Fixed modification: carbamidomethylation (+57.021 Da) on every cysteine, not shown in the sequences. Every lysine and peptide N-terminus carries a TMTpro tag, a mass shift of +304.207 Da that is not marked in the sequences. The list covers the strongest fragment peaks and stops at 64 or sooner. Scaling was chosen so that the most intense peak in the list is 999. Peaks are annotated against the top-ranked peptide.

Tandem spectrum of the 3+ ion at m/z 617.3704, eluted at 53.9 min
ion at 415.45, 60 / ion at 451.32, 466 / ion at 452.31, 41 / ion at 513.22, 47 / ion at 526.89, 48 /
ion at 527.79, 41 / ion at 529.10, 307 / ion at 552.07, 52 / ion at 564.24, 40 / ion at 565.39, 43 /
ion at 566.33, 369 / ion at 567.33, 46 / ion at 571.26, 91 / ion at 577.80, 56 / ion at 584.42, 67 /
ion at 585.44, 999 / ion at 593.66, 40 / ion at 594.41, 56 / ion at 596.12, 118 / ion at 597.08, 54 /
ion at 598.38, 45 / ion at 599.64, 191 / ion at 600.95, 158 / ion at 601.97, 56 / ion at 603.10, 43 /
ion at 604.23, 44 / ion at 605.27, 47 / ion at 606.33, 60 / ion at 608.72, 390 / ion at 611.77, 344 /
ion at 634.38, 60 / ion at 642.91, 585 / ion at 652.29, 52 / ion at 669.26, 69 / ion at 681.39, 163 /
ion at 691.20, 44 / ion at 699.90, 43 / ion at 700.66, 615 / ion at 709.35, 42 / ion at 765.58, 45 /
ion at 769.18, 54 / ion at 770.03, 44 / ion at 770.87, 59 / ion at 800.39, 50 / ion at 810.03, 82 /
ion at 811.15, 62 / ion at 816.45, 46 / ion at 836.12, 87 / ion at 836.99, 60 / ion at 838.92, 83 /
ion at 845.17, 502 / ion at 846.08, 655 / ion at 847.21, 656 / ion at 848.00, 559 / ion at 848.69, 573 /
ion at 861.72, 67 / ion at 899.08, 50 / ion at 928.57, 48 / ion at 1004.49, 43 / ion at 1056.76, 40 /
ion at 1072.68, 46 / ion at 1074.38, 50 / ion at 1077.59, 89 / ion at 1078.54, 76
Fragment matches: 415.45 b5++, 451.32 y1+, 452.31 y1+ isotope, 529.10 b7++, 566.33 y2+, 567.33 y2+ isotope, 585.44 b8++, 596.12 y8++, 611.77 parent-H2O+++, 642.91 b9++, 681.39 y3+, 700.66 b10++, 928.57 b6+, 1056.76 b7+
Ranked matches:
- RPTLGVQLDDK - 99%
Formula: C69[13C]14H142N18[15N]4O24 | Matched intensity: 41% | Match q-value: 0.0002 | Source protein: THO complex subunit 5 (THOC5, Q13769)

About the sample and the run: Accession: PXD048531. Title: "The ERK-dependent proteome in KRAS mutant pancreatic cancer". The analysed material came from Homo sapiens. Conditions of this sample: material: cultured cells; health: pancreatic ductal adenocarcinoma (KRAS mutant); extract: total peptides (global proteome); multiplexed conditions: SCH772984 1 uM vs vehicle (DMSO), 1 h and 24 h; fraction: 8. Proteins were subjected to digestion with trypsin. Instrument: Orbitrap Fusion Lumos, CID. Fragment tolerance: 0.5 m/z.